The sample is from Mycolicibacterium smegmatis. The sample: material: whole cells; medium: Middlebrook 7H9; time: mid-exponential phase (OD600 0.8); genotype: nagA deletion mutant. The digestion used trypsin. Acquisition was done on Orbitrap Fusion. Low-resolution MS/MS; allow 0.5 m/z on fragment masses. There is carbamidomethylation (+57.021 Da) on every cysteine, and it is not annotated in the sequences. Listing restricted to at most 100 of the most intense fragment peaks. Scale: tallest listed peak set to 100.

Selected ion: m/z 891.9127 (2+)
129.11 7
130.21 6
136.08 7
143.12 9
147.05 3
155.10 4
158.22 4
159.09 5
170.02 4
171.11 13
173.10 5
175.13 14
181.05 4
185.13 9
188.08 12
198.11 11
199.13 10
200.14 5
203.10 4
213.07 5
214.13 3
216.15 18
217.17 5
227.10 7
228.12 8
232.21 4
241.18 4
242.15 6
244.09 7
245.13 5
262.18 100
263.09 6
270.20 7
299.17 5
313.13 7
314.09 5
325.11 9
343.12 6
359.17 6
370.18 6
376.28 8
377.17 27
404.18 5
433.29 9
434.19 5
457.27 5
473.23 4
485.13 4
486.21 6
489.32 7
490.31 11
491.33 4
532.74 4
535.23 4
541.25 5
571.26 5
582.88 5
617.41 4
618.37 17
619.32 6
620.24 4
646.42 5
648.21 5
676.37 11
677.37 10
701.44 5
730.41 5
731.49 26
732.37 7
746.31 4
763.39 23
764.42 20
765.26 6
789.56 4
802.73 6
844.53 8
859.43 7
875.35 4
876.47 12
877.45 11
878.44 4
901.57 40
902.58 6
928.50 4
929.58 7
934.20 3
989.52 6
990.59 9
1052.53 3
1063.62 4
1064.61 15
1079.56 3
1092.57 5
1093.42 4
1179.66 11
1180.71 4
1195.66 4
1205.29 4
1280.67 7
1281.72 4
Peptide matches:
* (+42.01)-MMAGLADWFLTAEER, probability 90%
Modifications: acetylation on the N-terminus
Formula: C79H119N19O24S2
Calculated mass: 1781.8117 Da
Precursor error: -0.5 ppm
Bond coverage: 3 of 14
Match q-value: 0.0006
Source protein: Phospholipase D family protein (MSMEG_0375, A0QPF0)
Precursor neutral mass: 1781.811 Da
Residues the ladder does not order: M1-A3, G4-A6, D7-E14
Ion assignments:
158.22: y1-NH3
159.09: Imm-W
175.13: y1
376.28: b3
433.29: y3 or b4
617.41: b6
701.44: y6-NH3